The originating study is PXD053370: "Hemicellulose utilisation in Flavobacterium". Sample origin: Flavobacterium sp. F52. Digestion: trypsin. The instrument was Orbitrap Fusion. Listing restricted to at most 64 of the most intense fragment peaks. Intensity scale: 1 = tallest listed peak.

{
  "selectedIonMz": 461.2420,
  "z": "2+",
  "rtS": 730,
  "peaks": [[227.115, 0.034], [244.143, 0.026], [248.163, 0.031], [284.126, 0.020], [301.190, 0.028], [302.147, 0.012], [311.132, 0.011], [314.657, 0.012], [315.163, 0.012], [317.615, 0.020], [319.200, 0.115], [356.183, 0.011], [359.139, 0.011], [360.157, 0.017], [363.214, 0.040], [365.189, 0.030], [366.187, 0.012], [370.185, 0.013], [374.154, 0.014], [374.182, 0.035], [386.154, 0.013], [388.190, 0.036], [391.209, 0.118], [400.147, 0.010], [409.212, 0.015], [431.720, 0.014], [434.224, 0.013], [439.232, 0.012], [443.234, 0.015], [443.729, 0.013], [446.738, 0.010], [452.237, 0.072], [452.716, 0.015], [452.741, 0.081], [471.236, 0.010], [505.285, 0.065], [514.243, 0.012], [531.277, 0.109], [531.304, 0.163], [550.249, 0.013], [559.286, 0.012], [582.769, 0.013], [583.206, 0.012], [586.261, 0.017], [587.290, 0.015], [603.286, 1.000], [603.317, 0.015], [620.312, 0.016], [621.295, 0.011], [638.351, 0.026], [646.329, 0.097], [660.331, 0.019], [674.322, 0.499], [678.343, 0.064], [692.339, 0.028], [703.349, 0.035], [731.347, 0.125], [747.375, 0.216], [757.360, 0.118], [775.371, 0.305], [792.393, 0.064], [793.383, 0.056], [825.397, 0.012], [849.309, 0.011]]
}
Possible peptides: {"SRFPDATK": "99%"}
Modified residues: none
Chemical formula: C40H64N12O13
Calculated mass: 920.4716 Da
Explained intensity: 77%
Neutral mass: 920.469 Da
Interpreted peaks: 248.163: y2; 319.200: y3; 434.224: y4; 531.277: y5; 678.343: y6; 244.143: b2; 391.209: b3; 603.286: b5; 302.147: b5^2+; 674.322: b6; 775.371: b7; 388.190: b7^2+; 301.190: y3-H2O; 514.243: y5-NH3; 660.331: y6-H2O; 409.212: y7-NH3^2+; 227.115: b2-NH3; 374.182: b3-NH3; 471.236: b4-NH3; 586.261: b5-NH3; 757.360: b7-H2O; 363.214: a3; 646.329: a6; 747.375: a7; 452.237: p-H2O^2+; 284.126: int. PDA; 360.157: int. FPD; 452.741: p-H2O^2+ M+1